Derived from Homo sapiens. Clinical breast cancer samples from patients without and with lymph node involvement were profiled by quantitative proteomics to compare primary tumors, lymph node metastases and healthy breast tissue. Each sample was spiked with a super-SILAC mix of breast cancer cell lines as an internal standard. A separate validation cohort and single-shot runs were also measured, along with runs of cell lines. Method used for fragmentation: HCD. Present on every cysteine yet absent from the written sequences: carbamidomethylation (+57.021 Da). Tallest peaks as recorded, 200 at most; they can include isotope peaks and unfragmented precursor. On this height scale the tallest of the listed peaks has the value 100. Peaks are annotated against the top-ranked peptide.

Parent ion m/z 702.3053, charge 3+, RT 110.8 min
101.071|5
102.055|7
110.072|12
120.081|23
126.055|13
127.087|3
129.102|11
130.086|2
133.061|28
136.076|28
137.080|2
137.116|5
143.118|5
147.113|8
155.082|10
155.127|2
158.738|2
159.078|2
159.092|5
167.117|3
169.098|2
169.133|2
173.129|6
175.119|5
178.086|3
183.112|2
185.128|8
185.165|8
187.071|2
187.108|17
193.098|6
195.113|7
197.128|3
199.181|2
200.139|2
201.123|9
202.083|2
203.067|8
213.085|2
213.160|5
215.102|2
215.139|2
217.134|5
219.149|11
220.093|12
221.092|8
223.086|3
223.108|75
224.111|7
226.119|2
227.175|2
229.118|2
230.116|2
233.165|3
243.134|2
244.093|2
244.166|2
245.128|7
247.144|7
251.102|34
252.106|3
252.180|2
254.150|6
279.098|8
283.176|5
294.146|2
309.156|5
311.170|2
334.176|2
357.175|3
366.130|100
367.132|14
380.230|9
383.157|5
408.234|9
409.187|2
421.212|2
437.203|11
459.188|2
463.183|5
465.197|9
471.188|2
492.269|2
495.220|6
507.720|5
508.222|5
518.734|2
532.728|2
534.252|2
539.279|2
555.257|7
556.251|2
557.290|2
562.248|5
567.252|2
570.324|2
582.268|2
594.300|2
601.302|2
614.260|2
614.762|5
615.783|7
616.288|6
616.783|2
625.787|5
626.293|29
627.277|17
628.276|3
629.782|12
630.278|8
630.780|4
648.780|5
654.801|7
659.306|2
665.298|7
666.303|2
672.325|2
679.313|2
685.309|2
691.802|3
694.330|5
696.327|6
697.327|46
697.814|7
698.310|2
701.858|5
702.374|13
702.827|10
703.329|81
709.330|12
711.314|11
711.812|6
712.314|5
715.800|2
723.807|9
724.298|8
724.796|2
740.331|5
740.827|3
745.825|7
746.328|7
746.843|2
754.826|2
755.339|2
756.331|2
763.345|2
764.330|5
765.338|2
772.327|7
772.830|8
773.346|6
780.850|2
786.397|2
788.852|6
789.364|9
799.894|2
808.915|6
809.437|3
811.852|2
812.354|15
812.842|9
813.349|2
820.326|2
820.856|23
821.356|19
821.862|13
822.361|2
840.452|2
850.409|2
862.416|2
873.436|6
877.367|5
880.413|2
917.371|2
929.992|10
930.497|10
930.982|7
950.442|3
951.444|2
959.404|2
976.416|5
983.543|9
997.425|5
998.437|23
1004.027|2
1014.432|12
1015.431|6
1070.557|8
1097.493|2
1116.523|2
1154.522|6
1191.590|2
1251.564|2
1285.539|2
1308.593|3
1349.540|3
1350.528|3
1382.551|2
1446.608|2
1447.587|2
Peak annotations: E immonium = 102.055, H immonium = 110.072, F immonium = 120.081, y1 = 133.061, Y immonium = 136.076, Y immonium M+1 = 137.080, internal PP-CO = 167.117, internal VP-CO = 169.133, internal DV-CO = 187.108, internal PP = 195.113, internal VP = 197.128, y2-H2O = 202.083, y2-NH3 = 203.067, internal PD = 213.085, internal DV = 215.102, internal PF-CO = 217.134, y2 = 220.093, a2 = 223.108, a2 M+1 = 224.111, internal PF = 245.128, b2 = 251.102, b2 M+1 = 252.106, internal YD = 279.098, b3 = 366.130, b3 M+1 = 367.132, y3 = 383.157, a4 = 437.203, b4 = 465.197, internal PPM(ox)E = 471.188, a5 = 534.252, b5 = 562.248, y5 = 627.277, y5 M+1 = 628.276, b6 = 659.306, internal PPPPM(ox)E = 665.298, internal PPPPM(ox)E M+1 = 666.303, y12-CH4SO²⁺ = 691.802, y12²⁺ = 723.807, y13-CH4SO²⁺ = 740.331, y13-CH4SO²⁺ M+1 = 740.827, y6 = 764.330, y6 M+1 = 765.338, y13²⁺ = 772.327, y13²⁺ M+1 = 772.830, y14-CH4SO²⁺ = 788.852, y14-H2O²⁺ = 811.852, y14²⁺ = 820.856, y14²⁺ M+1 = 821.356, y14²⁺ M+2 = 821.862, y14²⁺ M+3 = 822.361, y8 = 976.416, y11 = 1349.540, y12 = 1446.608
Sequences that fit:
1. SYDVPPPPM(ox)EPDHPFYSN (0.99)
Modifications: oxidation on M9; Observed mass: 2103.894 Da